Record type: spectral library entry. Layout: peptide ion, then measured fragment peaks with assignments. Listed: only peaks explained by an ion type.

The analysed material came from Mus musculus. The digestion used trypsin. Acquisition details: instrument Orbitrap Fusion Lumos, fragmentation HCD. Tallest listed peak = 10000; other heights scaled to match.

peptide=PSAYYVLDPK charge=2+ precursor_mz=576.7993
```
mz 129.102 intensity 1140 "y1-H2O"
mz 130.086 intensity 277 "y1-NH3"
mz 136.076 intensity 1486 "Imm-Y"
mz 147.113 intensity 1162 "y1"
mz 157.097 intensity 1475 "a2"
mz 167.082 intensity 948 "b2-H2O"
mz 185.092 intensity 1503 "b2"
mz 185.165 intensity 564 "int VL-CO"
mz 213.160 intensity 415 "int VL"
mz 226.155 intensity 1232 "y2-H2O"
mz 228.134 intensity 287 "a3"
mz 235.146 intensity 210 "int YV-CO"
mz 238.119 intensity 1592 "b3-H2O"
mz 244.166 intensity 10000 "y2"
mz 256.130 intensity 1857 "b3"
mz 263.140 intensity 409 "int YV"
mz 322.140 intensity 594 "int SAY"
mz 328.187 intensity 213 "int VLD"
mz 359.193 intensity 602 "y3"
mz 391.199 intensity 1321 "a4"
mz 398.173 intensity 820 "int AYY"
mz 401.182 intensity 212 "b4-H2O"
mz 419.194 intensity 1204 "b4"
mz 426.202 intensity 493 "int YYV"
mz 472.277 intensity 621 "y4"
mz 485.204 intensity 659 "int SAYY"
mz 491.252 intensity 637 "int YVLD"
mz 497.242 intensity 456 "int AYYV"
mz 564.251 intensity 447 "b5-H2O"
mz 571.345 intensity 714 "y5"
mz 653.333 intensity 384 "a6"
mz 681.325 intensity 883 "b6"
mz 734.408 intensity 1389 "y6"
mz 897.469 intensity 1223 "y7"
mz 909.434 intensity 789 "b8"
mz 968.504 intensity 1743 "y8"
mz 1055.537 intensity 2830 "y9"
```
Confidence: almost certain, 99%

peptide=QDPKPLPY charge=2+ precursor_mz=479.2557
```
mz 136.075 intensity 962 "Imm-Y"
mz 182.081 intensity 187 "y1"
mz 183.149 intensity 643 "int PL-CO"
mz 211.144 intensity 527 "int PL"
mz 216.098 intensity 690 "a2"
mz 226.082 intensity 1121 "b2-H2O"
mz 226.155 intensity 1926 "int PK"
mz 227.066 intensity 786 "b2-NH3"
mz 244.093 intensity 886 "b2"
mz 274.645 intensity 313 "b5-H2O²⁺"
mz 279.134 intensity 10000 "y2"
mz 339.239 intensity 622 "int KPL"
mz 357.714 intensity 360 "y6²⁺"
mz 379.715 intensity 189 "b7-H2O²⁺"
mz 392.214 intensity 203 "y3"
mz 436.292 intensity 2267 "int PKPL"
mz 451.233 intensity 547 "b4-H2O"
mz 452.215 intensity 301 "b4-NH3"
mz 470.252 intensity 612 "prec-H2O²⁺"
mz 489.271 intensity 910 "y4"
mz 548.279 intensity 287 "b5-H2O"
mz 549.266 intensity 1000 "b5-NH3"
mz 617.359 intensity 443 "y5"
mz 661.366 intensity 1486 "b6-H2O"
mz 662.352 intensity 3284 "b6-NH3"
mz 679.374 intensity 229 "b6"
mz 714.419 intensity 1643 "y6"
```
Confidence: almost certain, 99%

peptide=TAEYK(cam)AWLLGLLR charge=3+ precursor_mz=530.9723
```
mz 136.076 intensity 448 "Imm-Y"
mz 145.097 intensity 5776 "a2"
mz 159.092 intensity 1337 "Imm-W"
mz 173.092 intensity 3152 "b2"
mz 175.119 intensity 1326 "y1"
mz 201.086 intensity 398 "int AE"
mz 271.177 intensity 679 "y2-NH3"
mz 284.198 intensity 403 "int LLG"
mz 286.201 intensity 352 "y5²⁺"
mz 288.204 intensity 611 "y2"
mz 302.136 intensity 603 "b3"
mz 349.189 intensity 502 "int YK(cam)"
mz 401.288 intensity 830 "y3"
mz 420.224 intensity 370 "int YK(cam)A"
mz 441.283 intensity 401 "y4-NH3"
mz 458.310 intensity 10000 "y4"
mz 549.269 intensity 699 "int AEYK(cam)"
mz 554.364 intensity 330 "y5-NH3"
mz 563.861 intensity 1545 "y9²⁺"
mz 571.394 intensity 9219 "y5"
mz 606.304 intensity 334 "int YK(cam)AW"
mz 645.390 intensity 1243 "y10²⁺"
mz 650.322 intensity 267 "b5"
mz 684.477 intensity 4062 "y6"
mz 700.907 intensity 1926 "y11-H2O²⁺"
mz 703.344 intensity 286 "b6-H2O"
mz 704.331 intensity 399 "b6-NH3"
mz 709.912 intensity 1382 "y11²⁺"
mz 721.352 intensity 2244 "b6"
mz 745.431 intensity 1260 "y12²⁺"
mz 870.554 intensity 4097 "y7"
mz 879.436 intensity 553 "a7"
mz 889.416 intensity 408 "b7-H2O"
mz 907.429 intensity 2076 "b7"
mz 941.592 intensity 5322 "y8"
mz 1020.513 intensity 1051 "b8"
mz 1126.703 intensity 782 "y9"
```
Confidence: highly likely, 90%